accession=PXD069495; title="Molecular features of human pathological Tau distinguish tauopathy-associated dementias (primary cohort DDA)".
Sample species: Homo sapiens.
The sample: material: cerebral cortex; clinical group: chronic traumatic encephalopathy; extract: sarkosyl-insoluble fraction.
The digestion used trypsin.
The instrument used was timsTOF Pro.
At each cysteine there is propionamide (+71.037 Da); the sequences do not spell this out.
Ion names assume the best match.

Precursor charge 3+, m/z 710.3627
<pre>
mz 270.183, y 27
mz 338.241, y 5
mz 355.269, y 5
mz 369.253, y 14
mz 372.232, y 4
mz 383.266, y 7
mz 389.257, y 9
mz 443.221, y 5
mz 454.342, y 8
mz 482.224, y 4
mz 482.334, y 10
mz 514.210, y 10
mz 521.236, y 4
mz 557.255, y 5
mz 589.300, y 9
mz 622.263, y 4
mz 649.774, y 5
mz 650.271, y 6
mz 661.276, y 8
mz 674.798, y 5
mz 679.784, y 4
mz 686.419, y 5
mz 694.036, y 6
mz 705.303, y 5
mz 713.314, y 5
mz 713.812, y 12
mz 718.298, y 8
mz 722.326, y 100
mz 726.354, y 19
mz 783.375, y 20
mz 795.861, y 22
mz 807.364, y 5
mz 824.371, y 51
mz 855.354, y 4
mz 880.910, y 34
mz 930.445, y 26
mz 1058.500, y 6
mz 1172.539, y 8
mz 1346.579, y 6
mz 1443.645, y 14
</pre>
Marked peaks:
mz,ion
270.183,b3
369.253,b4
443.221,y4-H2O
454.342,a5
482.334,b5
514.210,int PCNQ
521.236,y9-NH3^2
589.300,y5
661.276,int PCNQF
686.419,b7
713.314,y12-H2O^2
713.812,y12-NH3^2
718.298,int PCNQFG
722.326,y12^2
726.354,y6
783.375,y7
795.861,y13^2
824.371,y14^2
880.910,y15^2
930.445,y8
1058.500,y9
1172.539,y10
1346.579,y11
1443.645,y12
Matches:
1) GLVVLGFPCNQFGHQENAK (confidence 0.99)
Mods: only the fixed ones; Monoisotopic mass: 2128.0524 Da; Error: +6.5 ppm; Intensity explained: 84%; Backbone bonds with an ion: 12 of 18; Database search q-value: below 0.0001; Protein: Glutathione peroxidase 1 (GPX1, P07203); Location: 70-88; Species: Homo sapiens; Residues whose order the peaks leave open: G1-V3, Q15-K19